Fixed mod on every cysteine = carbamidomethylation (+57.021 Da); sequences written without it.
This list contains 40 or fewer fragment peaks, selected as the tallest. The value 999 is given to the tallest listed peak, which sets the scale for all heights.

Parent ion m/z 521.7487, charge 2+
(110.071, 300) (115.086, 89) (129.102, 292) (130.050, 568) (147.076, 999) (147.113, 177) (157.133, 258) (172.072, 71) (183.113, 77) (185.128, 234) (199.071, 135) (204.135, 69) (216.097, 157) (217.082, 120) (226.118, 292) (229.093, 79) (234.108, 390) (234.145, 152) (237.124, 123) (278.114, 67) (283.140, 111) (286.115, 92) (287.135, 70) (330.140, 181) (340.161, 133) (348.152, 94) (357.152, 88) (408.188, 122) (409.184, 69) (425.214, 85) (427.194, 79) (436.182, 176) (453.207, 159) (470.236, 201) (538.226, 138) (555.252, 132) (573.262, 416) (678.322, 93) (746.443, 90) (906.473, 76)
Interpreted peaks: [(147.08, "y1"), (234.11, "y2"), (348.15, "y4"), (573.26, "y6"), (185.13, "b2"), (470.24, "b5"), (130.05, "y1-NH3"), (216.10, "y2-H2O"), (217.08, "y2-NH3"), (330.14, "y4-H2O"), (555.25, "y6-H2O"), (453.21, "b5-NH3"), (678.32, "b7-NH3"), (157.13, "a2"), (172.07, "internal-GN"), (226.12, "internal-PQ"), (229.09, "internal-NN"), (283.14, "internal-PQG"), (286.12, "internal-GNN"), (340.16, "internal-NPQ"), (357.15, "internal-AGNN"), (427.19, "internal-PQGGS")]
Proposed peptide: LAGNNPQGGSQ (prob. 0.99)
PTMs: none; Elemental formula: C41H67N15O17; Theoretical neutral mass: 1041.4839 Da; Precursor mass error: -1.0 ppm; Intensity explained: 68%; Bonds covered: 5 of 10; Measured neutral mass: 1041.483 Da; Residues whose order the peaks leave open: L1-A2, G3-N5, P6-Q7

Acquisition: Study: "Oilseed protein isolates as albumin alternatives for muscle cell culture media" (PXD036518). The sample: organism: Brassica napus; material: rapeseed protein isolate; extract: alkaline extraction, acid precipitation, soluble at pH 7.2, ultrafiltration 3 kDa. Proteins were subjected to digestion with trypsin. Fragmentation by HCD; spectra measured on Orbitrap Exploris 480.